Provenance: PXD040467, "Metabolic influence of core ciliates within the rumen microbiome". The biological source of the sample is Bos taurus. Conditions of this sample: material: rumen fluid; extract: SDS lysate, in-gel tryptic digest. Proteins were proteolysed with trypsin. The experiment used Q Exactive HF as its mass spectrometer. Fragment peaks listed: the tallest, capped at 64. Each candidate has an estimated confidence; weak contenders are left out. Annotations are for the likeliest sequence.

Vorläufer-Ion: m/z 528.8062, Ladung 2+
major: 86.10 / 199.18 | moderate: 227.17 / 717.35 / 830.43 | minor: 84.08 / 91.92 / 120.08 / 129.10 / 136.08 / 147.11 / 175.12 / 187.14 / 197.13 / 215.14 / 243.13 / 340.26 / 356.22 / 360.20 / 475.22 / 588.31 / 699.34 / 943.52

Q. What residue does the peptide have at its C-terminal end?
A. R (arginine).

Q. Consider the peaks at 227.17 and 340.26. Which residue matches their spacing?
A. Observed 113.09, residue mass 113.08, matched to leucine or isoleucine (L/I).

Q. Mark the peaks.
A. 86.10 -> imm. L/I; 199.18 -> a2+; 830.43 -> y7+; 227.17 -> b2+; 717.35 -> y6+; 588.31 -> y5+; 360.20 -> y3+; 243.13 -> internal-LE; 215.14 -> internal-LE-CO; 475.22 -> y4+; 175.12 -> y1+; 943.52 -> y8+; 356.22 -> internal-ILE; 340.26 -> b3+; 699.34 -> y6-H2O+

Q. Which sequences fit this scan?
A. {"IILEIDNAR": "99%"}